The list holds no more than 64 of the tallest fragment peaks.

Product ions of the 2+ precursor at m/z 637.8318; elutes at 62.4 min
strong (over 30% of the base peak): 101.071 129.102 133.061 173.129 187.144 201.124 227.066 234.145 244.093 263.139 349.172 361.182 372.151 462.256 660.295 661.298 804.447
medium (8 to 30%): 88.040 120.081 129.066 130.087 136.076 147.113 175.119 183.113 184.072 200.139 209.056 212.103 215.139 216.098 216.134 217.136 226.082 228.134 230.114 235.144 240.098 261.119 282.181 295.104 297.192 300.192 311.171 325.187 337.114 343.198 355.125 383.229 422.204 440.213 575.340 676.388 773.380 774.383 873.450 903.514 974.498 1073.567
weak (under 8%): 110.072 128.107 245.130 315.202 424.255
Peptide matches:
* DQQVGATILDSK: 99%
Mods: none
Error: -1.8 ppm
Explained intensity: 45%
Bond coverage: 9 of 11
Explained peaks:
88.040 a1
101.071 imm. Q
129.102 y1-H2O
130.087 y1-NH3
147.113 y1
212.103 GAT-H2O internal
216.098 a2
216.134 y2-H2O
226.082 b2-H2O
227.066 b2-NH3
228.134 VGA internal
230.114 GAT internal
234.145 y2
244.093 b2
343.198 GATI internal
349.172 y3
355.125 b3-NH3
372.151 b3
462.256 y4
575.340 y5
676.388 y6
804.447 y8
903.514 y9

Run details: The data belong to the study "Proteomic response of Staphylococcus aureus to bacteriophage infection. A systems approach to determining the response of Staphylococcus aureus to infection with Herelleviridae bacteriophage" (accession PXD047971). organism=Staphylococcus aureus. Sample conditions: strain: SA191REV (sequence type 239); material: cells; medium: LB. The sample was digested using trypsin. Spectrometer: Q Exactive HF.